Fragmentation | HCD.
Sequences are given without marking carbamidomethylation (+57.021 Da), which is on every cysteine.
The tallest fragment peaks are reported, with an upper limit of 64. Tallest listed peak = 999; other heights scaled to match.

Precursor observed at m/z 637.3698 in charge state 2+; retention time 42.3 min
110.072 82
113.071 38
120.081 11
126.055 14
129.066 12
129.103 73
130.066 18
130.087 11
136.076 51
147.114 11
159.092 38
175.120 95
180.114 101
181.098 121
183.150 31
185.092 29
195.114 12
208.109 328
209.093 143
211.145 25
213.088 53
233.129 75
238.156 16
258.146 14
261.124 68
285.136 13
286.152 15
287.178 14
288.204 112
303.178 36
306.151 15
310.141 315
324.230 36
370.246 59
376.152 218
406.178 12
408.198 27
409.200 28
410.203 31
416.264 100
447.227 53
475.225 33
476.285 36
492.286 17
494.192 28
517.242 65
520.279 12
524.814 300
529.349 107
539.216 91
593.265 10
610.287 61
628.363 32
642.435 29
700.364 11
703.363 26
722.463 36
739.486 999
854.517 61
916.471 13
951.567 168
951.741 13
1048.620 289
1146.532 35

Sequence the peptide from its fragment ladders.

Precursor: m/z 637.3698; charge: 2+; neutral mass: 1272.725 Da.

We read the y series from the C-terminus, starting from water plus a proton (19.018):
y1 175.120: +156.102 = R
y2 303.178: +128.058 = Q
y3 416.264: +113.086 = L/I
y4 529.349: +113.085 = L/I
y5 642.435: +113.086 = L/I
y6 739.486: +97.051 = P
y7 854.517: +115.031 = D
y8 951.567: +97.050 = P
y9 1048.620: +97.053 = P
Gap between the last y ion and the whole peptide (MH+): 225.11 = tentatively P + Q, order unknown

Partial sequence: [225.11]PPDPLLLQR. L stands for leucine or isoleucine, which have the same mass.

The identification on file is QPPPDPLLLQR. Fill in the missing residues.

QP weighs 225.111, for the gap of 225.11.
The whole peptide comes to 1272.719 Da, against 1272.725 measured.

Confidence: 0.99
Peaks accounted for:
- 175.120: y(1)
- 303.178: y(2)
- 416.264: y(3)
- 529.349: y(4)
- 642.435: y(5)
- 739.486: y(6)
- 370.246: y(6)^2
- 854.517: y(7)
- 951.567: y(8)
- 476.285: y(8)^2
- 1048.620: y(9)
- 524.814: y(9)^2
- 286.152: y(2)-17
- 722.463: y(6)-17
- 208.109: b(2)-18
- 209.093: b(2)-17
- 517.242: b(5)-18
- 628.363: prec-18^2
- 183.150: int PL-28
- 185.092: int PD-28
- 195.114: int PP
- 211.145: int PL
- 213.088: int PD
- 310.141: int PPD
- 324.230: int PLL
- 520.279: int PPDPL